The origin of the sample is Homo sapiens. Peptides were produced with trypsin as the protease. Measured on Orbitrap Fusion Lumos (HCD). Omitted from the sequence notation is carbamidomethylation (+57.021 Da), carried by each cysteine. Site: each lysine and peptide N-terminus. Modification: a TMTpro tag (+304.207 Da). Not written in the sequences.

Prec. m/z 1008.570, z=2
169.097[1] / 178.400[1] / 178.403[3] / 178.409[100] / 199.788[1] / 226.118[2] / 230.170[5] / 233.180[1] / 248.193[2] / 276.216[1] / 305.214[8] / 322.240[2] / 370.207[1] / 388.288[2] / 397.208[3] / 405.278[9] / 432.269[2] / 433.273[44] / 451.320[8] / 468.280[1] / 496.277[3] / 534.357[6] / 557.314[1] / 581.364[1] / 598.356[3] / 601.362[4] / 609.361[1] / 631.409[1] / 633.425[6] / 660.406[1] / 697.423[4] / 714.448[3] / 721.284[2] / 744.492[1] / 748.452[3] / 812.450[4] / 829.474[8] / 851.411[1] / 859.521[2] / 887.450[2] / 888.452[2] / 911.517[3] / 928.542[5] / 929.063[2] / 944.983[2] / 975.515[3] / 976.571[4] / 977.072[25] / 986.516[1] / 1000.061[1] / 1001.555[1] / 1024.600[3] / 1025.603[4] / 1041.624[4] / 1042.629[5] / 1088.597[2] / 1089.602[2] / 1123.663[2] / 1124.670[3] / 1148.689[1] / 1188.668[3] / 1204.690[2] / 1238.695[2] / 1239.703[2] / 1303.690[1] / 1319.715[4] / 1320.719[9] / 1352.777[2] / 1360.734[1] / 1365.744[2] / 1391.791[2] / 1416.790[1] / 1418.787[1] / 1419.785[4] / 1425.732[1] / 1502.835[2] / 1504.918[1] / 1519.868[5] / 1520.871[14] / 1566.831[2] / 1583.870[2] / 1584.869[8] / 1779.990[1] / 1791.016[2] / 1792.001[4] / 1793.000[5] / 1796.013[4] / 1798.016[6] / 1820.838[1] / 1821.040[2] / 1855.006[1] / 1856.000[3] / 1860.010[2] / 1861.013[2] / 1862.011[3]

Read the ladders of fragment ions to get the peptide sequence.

Precursor m/z 1008.570 at 2+ works out to 2015.125 Da neutral mass.

y series, C-terminal end first, starting from the mass of water plus a proton (19.018):
y1 451.320: +432.302 = K(+304.21)
y2 598.356: +147.036 = M(+15.99)
y3 697.423: +99.067 = V
y4 812.450: +115.027 = D
y5 975.515: +163.065 = Y
y6 1088.597: +113.082 = L/I
y ion 1583.870: +495.273 = a gap that this step does not resolve
Step from the final y ion to the whole peptide (MH+): 432.26 = Q with the terminal +304.21

We read the b series from the N-terminus, starting from a proton (1.007):
b1 433.273: +432.266 = Q with the terminal +304.21
b3 601.362: +168.089 = a gap that may be A + P (this step gives no order)
b4 714.448: +113.086 = L/I
b5 829.474: +115.026 = D
b6 928.542: +99.068 = V
b7 1041.624: +113.082 = L/I
b8 1204.690: +163.066 = Y
b9 1319.715: +115.025 = D
b10 1418.787: +99.072 = V
From the last b ion to the whole peptide (MH+ - H2O): 579.34 = a gap that may be K(+304.21) + M(+15.99) (this step gives no order)

So far the sequence reads Q{168.089}LDVLYDVM[Oxidation]K, with masses in place of the unread parts. L stands for leucine or isoleucine, which have the same mass.

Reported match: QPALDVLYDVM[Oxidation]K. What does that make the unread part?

PA weighs 168.090, for the gap of 168.089.
The whole peptide comes to 2015.126 Da, against 2015.125 measured.

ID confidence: secure, 99%
Assigned peaks: 305.214 -> whole tag | 397.208 -> int. PALD | 405.278 -> a1 | 433.273 -> b1 | 451.320 -> y1 | 496.277 -> int. PALDV | 534.357 -> y2-CH4SO | 598.356 -> y2 | 601.362 -> b3 | 609.361 -> int. PALDVL | 633.425 -> y3-CH4SO | 697.423 -> y3 | 714.448 -> b4 | 748.452 -> y4-CH4SO | 812.450 -> y4 | 829.474 -> b5 | 911.517 -> b6-NH3 | 928.542 -> b6 | 975.515 -> y5 | 976.571 -> p-CH4SO++ | 1000.061 -> p-NH3++ | 1024.600 -> b7-NH3 | 1041.624 -> b7 | 1088.597 -> y6 | 1123.663 -> y7-CH4SO | 1124.670 -> y7-CH4SO iso1 | 1204.690 -> b8 | 1238.695 -> y8-CH4SO | 1239.703 -> y8-CH4SO iso1 | 1319.715 -> b9 | 1418.787 -> b10 | 1519.868 -> y11-CH4SO | 1566.831 -> y11-NH3 | 1583.870 -> y11